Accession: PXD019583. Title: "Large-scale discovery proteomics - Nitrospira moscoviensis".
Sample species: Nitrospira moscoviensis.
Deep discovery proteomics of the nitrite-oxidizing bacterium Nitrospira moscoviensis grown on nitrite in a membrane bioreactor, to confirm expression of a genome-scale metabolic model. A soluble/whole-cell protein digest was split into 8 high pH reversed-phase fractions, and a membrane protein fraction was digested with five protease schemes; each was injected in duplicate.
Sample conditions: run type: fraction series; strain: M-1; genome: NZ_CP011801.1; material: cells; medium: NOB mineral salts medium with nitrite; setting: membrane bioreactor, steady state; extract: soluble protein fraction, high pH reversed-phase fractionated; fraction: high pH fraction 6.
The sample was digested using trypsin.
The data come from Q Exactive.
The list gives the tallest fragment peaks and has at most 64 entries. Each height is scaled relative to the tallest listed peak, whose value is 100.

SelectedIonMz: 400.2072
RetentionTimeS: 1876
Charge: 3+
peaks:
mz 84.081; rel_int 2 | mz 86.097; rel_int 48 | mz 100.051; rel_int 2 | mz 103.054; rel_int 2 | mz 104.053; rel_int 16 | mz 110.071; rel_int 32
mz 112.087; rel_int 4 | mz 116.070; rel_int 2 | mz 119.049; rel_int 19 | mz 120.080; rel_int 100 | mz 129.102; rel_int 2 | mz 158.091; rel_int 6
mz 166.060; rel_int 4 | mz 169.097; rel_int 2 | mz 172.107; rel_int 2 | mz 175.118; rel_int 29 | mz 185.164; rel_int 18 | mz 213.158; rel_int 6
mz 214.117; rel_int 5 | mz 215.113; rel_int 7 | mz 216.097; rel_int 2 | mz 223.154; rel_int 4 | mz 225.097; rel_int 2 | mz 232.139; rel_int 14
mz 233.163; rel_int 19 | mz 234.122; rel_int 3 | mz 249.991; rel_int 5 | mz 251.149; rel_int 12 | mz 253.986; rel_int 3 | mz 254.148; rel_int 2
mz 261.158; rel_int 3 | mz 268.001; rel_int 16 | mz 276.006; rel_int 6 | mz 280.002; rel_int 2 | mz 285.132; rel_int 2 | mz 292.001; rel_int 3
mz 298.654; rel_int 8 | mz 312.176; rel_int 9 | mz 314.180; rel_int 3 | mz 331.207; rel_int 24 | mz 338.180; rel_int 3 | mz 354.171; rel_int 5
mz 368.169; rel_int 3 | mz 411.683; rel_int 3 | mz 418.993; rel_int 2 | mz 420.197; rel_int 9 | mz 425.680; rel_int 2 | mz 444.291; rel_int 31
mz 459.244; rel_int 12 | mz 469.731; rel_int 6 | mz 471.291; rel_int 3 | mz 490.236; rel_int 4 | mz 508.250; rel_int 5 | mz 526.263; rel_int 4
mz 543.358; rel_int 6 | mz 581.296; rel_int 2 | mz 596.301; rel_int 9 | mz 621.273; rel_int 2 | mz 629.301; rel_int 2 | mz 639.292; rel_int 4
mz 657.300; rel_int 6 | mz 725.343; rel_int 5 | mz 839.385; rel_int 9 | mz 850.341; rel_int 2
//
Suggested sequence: FLVNEHFHR (very strong, 99%)
Mods: none; Chemical formula: C56H79N17O13; Precursor mass error: -3.8 ppm; Intensity explained: 59%; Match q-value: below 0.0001; From protein: Putative Sugar nucleotidyltransferase (NITMOv2_0604, A0A0K2G7Y4); Residues: 75-83; Measured neutral mass: 1197.600 Da; Order not shown by the fragments: F1-L2
Peak labels:
mz,ion
86.097,imm. L/I
110.071,imm. H
112.087,imm. R-NH3
120.080,imm. F
158.091,y1-NH3
175.118,y1
185.164,internal-LV-CO
213.158,internal-LV
214.117,internal-VN
233.163,a2
261.158,b2
285.132,internal-HF
298.654,y4++
312.176,y2
354.171,y5-H2O++
411.683,y6-NH3++
420.197,y6++
459.244,y3
469.731,y7++
596.301,y4
725.343,y5
839.385,y6
Looks chimeric with: LHSTSMVLVGR (3+, m/z 400.56): y2 232.139, b2 251.149, y3 331.207, b3 338.180, y4 444.291, b5 526.263, y5 543.358, b6 657.300